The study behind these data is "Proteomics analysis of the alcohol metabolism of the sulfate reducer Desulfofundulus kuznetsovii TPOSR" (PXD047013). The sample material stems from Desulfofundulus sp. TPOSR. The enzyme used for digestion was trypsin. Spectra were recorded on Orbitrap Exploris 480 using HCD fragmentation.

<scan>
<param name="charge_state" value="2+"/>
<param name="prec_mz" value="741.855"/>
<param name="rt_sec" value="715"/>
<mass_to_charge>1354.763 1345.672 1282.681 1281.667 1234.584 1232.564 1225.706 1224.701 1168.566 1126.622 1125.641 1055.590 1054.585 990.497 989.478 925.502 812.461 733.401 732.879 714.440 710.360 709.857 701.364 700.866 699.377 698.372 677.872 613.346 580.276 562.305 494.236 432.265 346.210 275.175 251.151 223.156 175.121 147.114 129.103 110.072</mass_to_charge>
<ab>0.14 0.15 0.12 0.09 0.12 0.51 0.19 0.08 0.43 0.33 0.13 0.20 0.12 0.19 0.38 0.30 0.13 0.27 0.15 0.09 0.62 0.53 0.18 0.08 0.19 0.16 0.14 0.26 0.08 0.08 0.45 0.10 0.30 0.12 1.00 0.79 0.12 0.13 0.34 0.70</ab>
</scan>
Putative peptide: HLGGEPLNM(+15.99)GDAGAK
Confidence: good
Also possible: n/a
Molecular formula: C61H99N19O22S | Monoisotopic mass: 1481.6933 Da | Source protein: DUF3786 domain-containing protein (SAMN02745219_00942, A0A1M6DKE7) | Position in protein: 131-145 | Measured neutral mass: 1481.695 Da
Peak assignments:
H immonium: 110.07
y1-18: 129.10
y1: 147.11
a2: 223.16
b2: 251.15
y3: 275.18
y4: 346.21
b5: 494.24
precursor-64^2: 709.86
precursor-64^2 isotope: 710.36
y10: 989.48
y13-64: 1168.57
y13: 1232.56